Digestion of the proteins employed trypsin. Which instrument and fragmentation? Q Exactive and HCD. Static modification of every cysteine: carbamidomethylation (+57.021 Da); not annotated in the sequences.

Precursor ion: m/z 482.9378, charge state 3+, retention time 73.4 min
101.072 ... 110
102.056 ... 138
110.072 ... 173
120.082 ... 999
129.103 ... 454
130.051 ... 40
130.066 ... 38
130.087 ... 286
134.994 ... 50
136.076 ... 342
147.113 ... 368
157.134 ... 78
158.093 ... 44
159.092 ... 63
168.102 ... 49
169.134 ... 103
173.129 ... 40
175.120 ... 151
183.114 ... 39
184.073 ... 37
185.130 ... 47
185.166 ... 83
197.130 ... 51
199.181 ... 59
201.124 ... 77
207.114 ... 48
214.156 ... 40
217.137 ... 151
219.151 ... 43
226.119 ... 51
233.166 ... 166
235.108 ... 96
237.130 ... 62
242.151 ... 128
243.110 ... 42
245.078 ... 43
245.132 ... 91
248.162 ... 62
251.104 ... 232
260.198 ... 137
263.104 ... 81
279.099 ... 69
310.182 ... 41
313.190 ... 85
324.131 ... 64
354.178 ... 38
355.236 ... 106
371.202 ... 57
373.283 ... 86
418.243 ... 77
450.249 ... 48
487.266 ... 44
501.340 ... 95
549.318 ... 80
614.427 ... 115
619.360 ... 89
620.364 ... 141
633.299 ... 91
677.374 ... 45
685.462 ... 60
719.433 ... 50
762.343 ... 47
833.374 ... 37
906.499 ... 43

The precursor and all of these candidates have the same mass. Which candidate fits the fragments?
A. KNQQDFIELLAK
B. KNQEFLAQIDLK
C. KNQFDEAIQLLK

The peptide is KNQFDEAIQLLK (C). Series b and y, matched ions: 2 for A, 3 for B and 10 for C.

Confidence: very strong
Labelled peaks: {"y1": 147.113, "y2": 260.198, "y3": 373.283, "y4": 501.340, "y5": 614.427, "y6": 685.462, "b3": 371.202, "b5": 633.299, "b6": 762.343, "b7": 833.374, "y1-H2O": 129.103, "y1-NH3": 130.087, "b2-NH3": 226.119, "b3-NH3": 354.178, "internal AIQ": 313.190, "internal IQL": 355.236, "immonium Q": 101.072, "immonium E": 102.056, "immonium F": 120.082}